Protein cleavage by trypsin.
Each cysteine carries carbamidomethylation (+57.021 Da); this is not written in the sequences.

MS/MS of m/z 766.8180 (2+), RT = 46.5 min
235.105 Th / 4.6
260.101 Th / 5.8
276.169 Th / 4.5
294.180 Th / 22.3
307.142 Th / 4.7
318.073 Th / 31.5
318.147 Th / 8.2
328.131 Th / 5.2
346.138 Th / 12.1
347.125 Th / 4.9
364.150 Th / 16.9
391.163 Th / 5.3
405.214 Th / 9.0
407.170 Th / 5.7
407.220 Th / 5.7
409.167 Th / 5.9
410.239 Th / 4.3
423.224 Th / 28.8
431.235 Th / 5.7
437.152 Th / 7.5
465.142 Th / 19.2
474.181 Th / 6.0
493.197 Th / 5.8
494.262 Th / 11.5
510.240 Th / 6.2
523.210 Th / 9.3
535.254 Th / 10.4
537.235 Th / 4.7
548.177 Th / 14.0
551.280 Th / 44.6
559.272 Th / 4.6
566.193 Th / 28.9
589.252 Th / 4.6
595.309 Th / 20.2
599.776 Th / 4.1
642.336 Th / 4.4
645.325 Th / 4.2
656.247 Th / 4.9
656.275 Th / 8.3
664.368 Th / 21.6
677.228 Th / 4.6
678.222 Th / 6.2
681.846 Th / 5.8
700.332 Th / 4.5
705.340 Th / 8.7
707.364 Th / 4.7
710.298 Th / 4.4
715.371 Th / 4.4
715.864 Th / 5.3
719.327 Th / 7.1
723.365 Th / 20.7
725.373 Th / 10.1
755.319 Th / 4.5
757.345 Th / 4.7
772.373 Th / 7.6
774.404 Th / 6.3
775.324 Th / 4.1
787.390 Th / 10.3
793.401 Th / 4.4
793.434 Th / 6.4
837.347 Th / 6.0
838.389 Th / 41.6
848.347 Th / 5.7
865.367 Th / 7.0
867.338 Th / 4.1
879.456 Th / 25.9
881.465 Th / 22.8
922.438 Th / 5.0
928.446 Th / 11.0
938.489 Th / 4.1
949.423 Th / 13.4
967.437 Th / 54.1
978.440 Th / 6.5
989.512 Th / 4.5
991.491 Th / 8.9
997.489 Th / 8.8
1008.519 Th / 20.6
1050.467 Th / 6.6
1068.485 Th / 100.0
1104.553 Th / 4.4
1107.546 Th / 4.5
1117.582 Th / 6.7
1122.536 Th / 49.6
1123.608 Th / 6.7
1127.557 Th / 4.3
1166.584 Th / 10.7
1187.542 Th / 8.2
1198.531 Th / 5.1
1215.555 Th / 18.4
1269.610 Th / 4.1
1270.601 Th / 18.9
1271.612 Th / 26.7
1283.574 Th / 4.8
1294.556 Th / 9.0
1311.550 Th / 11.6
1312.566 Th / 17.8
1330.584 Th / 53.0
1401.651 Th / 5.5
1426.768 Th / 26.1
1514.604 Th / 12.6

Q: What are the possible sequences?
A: [+42.0106]-CDFTEDQTAEFK, probability 0.99

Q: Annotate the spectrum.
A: 294.18 y(2), 423.22 y(3), 494.26 y(4), 595.31 y(5), 723.37 y(6), 838.39 y(7), 967.44 y(8), 1068.49 y(9), 1215.56 y(10), 1330.58 y(11), 318.07 b(2), 465.14 b(3), 566.19 b(4), 276.17 y(2)-H2O, 405.21 y(3)-H2O, 949.42 y(8)-H2O, 1050.47 y(9)-H2O, 1198.53 y(10)-NH3, 1312.57 y(11)-H2O, 548.18 b(4)-H2O, 677.23 b(5)-H2O, 437.15 a(3), 346.14 DFT-H2O internal, 364.15 DFT internal, 474.18 TEDQ internal, 493.20 DFTE internal

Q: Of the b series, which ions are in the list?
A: b2, b3 and b4.